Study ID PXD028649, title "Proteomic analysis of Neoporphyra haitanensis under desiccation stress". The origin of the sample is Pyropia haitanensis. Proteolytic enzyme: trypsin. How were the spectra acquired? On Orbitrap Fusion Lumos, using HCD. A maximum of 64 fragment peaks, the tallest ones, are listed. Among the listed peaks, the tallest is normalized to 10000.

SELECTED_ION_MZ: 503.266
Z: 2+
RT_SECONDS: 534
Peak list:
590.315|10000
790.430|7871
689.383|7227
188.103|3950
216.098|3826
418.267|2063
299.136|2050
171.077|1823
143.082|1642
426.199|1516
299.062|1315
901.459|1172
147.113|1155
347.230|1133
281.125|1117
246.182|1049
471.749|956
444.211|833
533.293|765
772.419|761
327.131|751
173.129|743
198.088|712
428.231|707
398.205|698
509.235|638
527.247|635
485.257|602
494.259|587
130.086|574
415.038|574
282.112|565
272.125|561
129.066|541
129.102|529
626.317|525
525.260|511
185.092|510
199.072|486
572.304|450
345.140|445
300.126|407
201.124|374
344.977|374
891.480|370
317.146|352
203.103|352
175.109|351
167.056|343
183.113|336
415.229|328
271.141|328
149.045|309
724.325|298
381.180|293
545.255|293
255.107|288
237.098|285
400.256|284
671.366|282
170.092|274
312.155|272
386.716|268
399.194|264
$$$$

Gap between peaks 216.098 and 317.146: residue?
For a gap of 101.048, the match is threonine (T), with residue mass 101.048.

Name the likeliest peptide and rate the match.
1. NTTVGDATVK, probability 0.99

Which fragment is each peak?
y_6 = 590.315 | y_8 = 790.430 | y_7 = 689.383 | a_2 = 188.103 | b_2 = 216.098 | y_4 = 418.267 | b_3-18 = 299.136 | y_1 = 147.113 | y_3 = 347.230 | y_2 = 246.182 | y_5 = 533.293 | y_8-18 = 772.419 | int TV-28 = 173.129 | b_2-18 = 198.088 | b_4-18 = 398.205 | p-18^2 = 494.259 | y_1-17 = 130.086 | int VGD = 272.125 | y_1-18 = 129.102 | int TT-18 = 185.092 | b_2-17 = 199.072 | y_6-18 = 572.304 | int GDAT = 345.140 | int TV = 201.124 | y_9 = 891.480 | b_3 = 317.146 | int TT = 203.103 | int TT-28 = 175.109 | int TV-18 = 183.113 | y_4-18 = 400.256 | y_7-18 = 671.366 | y_8-18^2 = 386.716

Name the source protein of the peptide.
Uncharacterized protein (I4F81_002479, A0ACC3BQT9, Pyropia yezoensis), residues 562 to 571; the same sequence is also encoded elsewhere (other genes: 2).

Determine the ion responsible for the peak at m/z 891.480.
Ion y_9 is the peak at m/z 891.480: the last 9 residues (TTVGDATVK), charge 1+.

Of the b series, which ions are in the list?
b2 and b3.